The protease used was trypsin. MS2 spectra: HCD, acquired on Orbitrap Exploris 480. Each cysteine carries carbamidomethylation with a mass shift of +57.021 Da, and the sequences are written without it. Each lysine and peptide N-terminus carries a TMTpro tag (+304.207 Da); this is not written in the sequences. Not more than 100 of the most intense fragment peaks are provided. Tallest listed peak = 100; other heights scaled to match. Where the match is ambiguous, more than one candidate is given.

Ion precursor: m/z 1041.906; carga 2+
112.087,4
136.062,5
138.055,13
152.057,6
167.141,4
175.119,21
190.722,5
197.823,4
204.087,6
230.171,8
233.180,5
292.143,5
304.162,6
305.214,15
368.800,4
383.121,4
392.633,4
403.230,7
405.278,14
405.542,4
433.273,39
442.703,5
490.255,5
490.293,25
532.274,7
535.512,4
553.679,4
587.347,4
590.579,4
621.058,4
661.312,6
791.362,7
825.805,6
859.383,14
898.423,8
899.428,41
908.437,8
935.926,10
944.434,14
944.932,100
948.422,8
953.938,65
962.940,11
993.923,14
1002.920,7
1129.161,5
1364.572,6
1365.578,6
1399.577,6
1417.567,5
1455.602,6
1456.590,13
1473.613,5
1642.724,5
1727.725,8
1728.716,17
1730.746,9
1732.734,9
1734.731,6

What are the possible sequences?
QGPPCS[Phospho]DS[Phospho]EEEVER 99%

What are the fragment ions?
433.273 -> b1; 490.293 -> b2; 175.119 -> y1; 305.214 -> cleaved tag; 405.278 -> a1; 859.383 -> y7-98; 532.274 -> y4; 403.230 -> y3; 661.312 -> y5; 304.162 -> y2; 112.087 -> immonium R-17; 587.347 -> b3

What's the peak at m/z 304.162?
Ion: y2. m/z: 304.162. Corresponds to the last 2 residues (ER), charge 1+.

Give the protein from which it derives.
Ribosomal RNA-processing protein 8 (RRP8, O43159), residues 99 to 112.

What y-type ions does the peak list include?
y1, y2, y3, y4 and y5.

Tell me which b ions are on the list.
b1, b2 and b3.